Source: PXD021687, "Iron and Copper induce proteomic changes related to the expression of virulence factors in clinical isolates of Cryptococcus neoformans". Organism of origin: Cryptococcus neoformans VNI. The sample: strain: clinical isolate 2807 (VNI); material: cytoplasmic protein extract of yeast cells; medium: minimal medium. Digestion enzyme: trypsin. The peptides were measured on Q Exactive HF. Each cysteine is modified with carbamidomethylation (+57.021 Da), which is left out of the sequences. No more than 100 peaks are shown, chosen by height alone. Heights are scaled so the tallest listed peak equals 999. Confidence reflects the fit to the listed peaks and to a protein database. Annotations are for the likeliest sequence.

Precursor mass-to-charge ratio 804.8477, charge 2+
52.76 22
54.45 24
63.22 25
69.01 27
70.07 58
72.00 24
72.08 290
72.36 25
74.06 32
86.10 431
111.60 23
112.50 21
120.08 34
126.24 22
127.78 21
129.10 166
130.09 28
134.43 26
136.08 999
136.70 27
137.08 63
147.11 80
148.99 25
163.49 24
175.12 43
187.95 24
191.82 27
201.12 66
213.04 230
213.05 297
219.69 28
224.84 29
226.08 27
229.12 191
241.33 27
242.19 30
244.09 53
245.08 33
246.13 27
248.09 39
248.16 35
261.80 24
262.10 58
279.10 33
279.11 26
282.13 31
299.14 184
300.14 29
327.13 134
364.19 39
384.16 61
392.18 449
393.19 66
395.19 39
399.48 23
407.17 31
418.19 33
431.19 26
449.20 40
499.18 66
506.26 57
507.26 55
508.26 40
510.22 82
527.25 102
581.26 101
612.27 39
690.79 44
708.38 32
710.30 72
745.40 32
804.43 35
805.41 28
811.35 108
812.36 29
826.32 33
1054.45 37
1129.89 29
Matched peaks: imm T 74.06, imm L/I 86.10, y1-H2O 129.10, y1-NH3 130.09, imm Y 136.08, imm Y M+1 137.08, y1 147.11, a2 201.12, b2 229.12, y2 248.16, int. DY 279.10, int. YY-CO 299.14, int. YY-CO M+1 300.14, int. YY 327.13, a3 364.19, int. YYG 384.16, b3 392.18, b3 M+1 393.19, y3 395.19, int. YGW 407.17, int. DYYG 499.18, y4 510.22, y5 581.26, b5 612.27, y11²⁺ 690.79, y6 710.30, y7 811.35, y7 M+1 812.36, y9 1054.45
Call: LDYYGWTEADM[Oxidation]TK (confidence 99%)
Calculated mass: 1607.6814 Da
Intensity explained: 62%
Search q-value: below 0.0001
Measured neutral mass: 1607.681 Da
Order not fixed by the main ion series: L1-D2